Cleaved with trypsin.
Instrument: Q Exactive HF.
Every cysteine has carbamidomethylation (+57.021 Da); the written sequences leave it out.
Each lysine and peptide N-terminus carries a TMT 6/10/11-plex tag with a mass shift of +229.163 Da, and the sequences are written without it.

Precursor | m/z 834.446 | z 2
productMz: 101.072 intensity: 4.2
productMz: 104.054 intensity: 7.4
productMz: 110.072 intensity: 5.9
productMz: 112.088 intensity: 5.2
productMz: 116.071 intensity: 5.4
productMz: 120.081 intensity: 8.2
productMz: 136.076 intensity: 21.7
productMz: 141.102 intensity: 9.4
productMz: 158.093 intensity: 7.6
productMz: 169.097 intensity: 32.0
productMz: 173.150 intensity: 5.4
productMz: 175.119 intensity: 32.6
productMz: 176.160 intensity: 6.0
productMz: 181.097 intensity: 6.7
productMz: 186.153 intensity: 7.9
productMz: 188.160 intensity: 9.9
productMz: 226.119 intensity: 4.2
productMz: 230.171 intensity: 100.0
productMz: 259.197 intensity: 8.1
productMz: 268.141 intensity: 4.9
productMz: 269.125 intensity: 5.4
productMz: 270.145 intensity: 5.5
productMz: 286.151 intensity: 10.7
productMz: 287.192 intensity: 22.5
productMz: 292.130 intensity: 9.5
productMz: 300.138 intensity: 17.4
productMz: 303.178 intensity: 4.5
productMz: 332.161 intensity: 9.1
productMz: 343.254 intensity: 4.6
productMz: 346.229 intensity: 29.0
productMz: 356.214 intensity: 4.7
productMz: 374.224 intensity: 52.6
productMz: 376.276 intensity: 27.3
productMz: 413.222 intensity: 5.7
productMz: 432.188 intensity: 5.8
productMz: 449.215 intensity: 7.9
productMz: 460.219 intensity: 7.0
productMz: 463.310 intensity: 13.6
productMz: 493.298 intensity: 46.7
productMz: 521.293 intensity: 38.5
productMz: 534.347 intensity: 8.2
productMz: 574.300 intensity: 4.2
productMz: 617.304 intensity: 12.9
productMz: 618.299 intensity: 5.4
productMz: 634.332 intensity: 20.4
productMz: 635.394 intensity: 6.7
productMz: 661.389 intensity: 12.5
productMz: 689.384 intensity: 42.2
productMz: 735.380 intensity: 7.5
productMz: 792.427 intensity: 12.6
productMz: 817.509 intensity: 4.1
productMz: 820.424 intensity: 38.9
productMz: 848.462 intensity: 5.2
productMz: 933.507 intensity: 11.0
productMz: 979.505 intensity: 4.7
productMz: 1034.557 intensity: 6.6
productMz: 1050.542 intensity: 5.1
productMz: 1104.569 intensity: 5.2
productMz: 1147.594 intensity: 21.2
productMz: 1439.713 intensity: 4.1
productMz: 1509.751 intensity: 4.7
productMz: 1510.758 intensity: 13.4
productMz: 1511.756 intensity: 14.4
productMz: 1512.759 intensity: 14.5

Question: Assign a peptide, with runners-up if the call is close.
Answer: GSFPAMITPAYQR (99%)

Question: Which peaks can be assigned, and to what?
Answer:
  101.072 imm Q
  104.054 imm M
  112.088 imm R-NH3
  120.081 imm F
  136.076 imm Y
  141.102 PA-CO internal
  158.093 y1-NH3
  169.097 PA internal
  175.119 y1
  230.171 tag ion
  259.197 a1
  270.145 TPA internal
  286.151 y2-NH3
  287.192 b1
  292.130 YQ internal
  300.138 PAM internal
  303.178 y2
  332.161 SFP internal
  346.229 a2
  356.214 b2-H2O
  374.224 b2
  413.222 PAMI internal
  449.215 y3-NH3
  460.219 PAYQ internal
  493.298 a3
  521.293 b3
  574.300 y10^2+
  617.304 y5-NH3
  634.332 y5
  661.389 a5
  689.384 b5
  735.380 y6
  792.427 a6
  820.424 b6
  848.462 y7
  933.507 b7
  979.505 y8
  1034.557 b8
  1050.542 y9
  1147.594 y10

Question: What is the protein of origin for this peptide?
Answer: Nebulin-related-anchoring protein (Nrap, Q80XB4), residues 166 to 178.

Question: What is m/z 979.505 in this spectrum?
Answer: m/z 979.505 is assigned as y8, that is, the last 8 residues (MITPAYQR), charge 1+.

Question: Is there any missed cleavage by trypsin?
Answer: It has none.

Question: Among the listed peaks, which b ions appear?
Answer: b1, b2, b3, b5, b6, b7 and b8.